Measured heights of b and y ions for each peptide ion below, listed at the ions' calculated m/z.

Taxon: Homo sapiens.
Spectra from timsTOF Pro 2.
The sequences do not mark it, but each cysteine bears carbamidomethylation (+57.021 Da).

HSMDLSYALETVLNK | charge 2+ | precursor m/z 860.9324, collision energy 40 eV
<peaks>
261.156|51 [y2+]
374.240|11 [y3+]
471.166|99 [b4+]
473.308|23 [y4+]
574.356|46 [y5+]
584.250|58 [b5+]
671.282|55 [b6+]
703.398|13 [y6+]
816.483|78 [y7+]
834.345|34 [b7+]
905.382|30 [b8+]
1137.615|54 [y10+]
1147.509|11 [b10+]
1248.557|100 [b11+]
1496.766|11 [y13+]
</peaks>

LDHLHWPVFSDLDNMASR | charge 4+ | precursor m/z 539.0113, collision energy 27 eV
<peaks>
262.151|48 [y2+]
333.188|60 [y3+]
464.229|76 [y4+]
499.764|83 [b8++]
573.298|65 [b9++]
578.259|91 [y10++]
578.271|17 [y5+]
616.320|48 [b5+]
627.793|53 [y11++]
674.328|100 [b11++]
693.298|15 [y6+]
802.399|13 [b6+]
845.405|68 [b14++]
899.452|67 [b7+]
998.521|57 [b8+]
1155.510|44 [y10+]
</peaks>

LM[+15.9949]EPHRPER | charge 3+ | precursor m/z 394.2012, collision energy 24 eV
<peaks>
261.127|59 [b2+]
279.161|64 [y4++]
390.169|42 [b3+]
396.217|98 [y6++]
401.214|35 [y3+]
460.738|100 [y7++]
534.256|62 [y8++]
557.315|40 [y4+]
694.374|26 [y5+]
</peaks>

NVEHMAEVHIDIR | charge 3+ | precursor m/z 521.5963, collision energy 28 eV
<peaks>
214.119|74 [b2+]
288.203|69 [y2+]
327.190|90 [y5++]
343.161|58 [b3+]
376.724|100 [y6++]
403.230|64 [y3+]
406.174|43 [b7++]
455.708|67 [b8++]
476.764|14 [y8++]
480.220|15 [b4+]
516.314|63 [y4+]
524.237|65 [b9++]
542.284|69 [y9++]
610.814|90 [y10++]
611.261|36 [b5+]
638.293|77 [b11++]
653.373|46 [y5+]
675.335|77 [y11++]
682.298|28 [b6+]
724.869|56 [y12++]
752.441|30 [y6+]
811.340|51 [b7+]
881.484|28 [y7+]
910.409|12 [b8+]
952.521|12 [y8+]
1083.562|14 [y9+]
1160.552|14 [b10+]
</peaks>

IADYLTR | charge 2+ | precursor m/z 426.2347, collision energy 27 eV
<peaks>
276.167|11 [y2+]
300.155|18 [b3+]
389.251|14 [y3+]
463.219|18 [b4+]
552.314|24 [y4+]
576.303|6 [b5+]
667.341|100 [y5+]
738.378|80 [y6+]
</peaks>

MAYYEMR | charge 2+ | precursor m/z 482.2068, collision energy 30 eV
<peaks>
306.159|21 [y2+]
366.148|8 [b3+]
435.202|63 [y3+]
598.265|96 [y4+]
658.254|4 [b5+]
761.329|100 [y5+]
832.366|38 [y6+]
</peaks>